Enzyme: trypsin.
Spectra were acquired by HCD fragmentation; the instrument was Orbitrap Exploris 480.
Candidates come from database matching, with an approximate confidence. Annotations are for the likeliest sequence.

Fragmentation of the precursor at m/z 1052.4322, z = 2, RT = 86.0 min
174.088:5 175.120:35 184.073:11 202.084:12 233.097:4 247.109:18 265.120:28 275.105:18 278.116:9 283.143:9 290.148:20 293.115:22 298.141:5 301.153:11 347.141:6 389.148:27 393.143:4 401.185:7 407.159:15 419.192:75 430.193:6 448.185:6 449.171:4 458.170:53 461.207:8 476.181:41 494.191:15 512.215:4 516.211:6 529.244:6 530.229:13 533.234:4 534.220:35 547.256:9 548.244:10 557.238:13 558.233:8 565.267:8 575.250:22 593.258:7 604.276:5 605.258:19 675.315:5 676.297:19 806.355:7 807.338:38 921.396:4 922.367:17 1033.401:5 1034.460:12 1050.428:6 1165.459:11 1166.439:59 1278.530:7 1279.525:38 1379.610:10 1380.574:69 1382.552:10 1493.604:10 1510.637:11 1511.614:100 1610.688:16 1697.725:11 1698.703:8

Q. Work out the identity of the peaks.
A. 174.09 NS-CO internal, 175.12 y1, 184.07 NS-H2O internal, 202.08 NS internal, 233.10 MT internal, 265.12 a2, 275.11 b2-H2O, 278.12 YN internal, 283.14 NSV-H2O internal, 290.15 y2, 293.12 b2, 301.15 NSV internal, 389.15 b3-H2O, 401.19 y3-H2O, 407.16 b3, 419.19 y3, 476.18 b4-H2O, 494.19 b4, 516.21 y4-H2O, 534.22 y4, 565.27 a5, 575.25 b5-H2O, 593.26 b5, 605.26 y5, 676.30 y6, 807.34 y7, 922.37 y8, 1033.40 y9-H2O, 1166.44 y10, 1279.53 y11, 1380.57 y12, 1493.60 y13-H2O, 1511.61 y13, 1610.69 y14, 1697.73 y15

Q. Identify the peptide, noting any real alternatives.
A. EYNSVMTLDEDMAAN[Deamidated]EDR
Conf.: high, 99%

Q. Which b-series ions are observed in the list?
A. b2, b3, b4 and b5.

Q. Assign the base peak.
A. The annotation at m/z 1511.614 is y13, which stands for the last 13 residues (MTLDEDMAANEDR), charge 1+.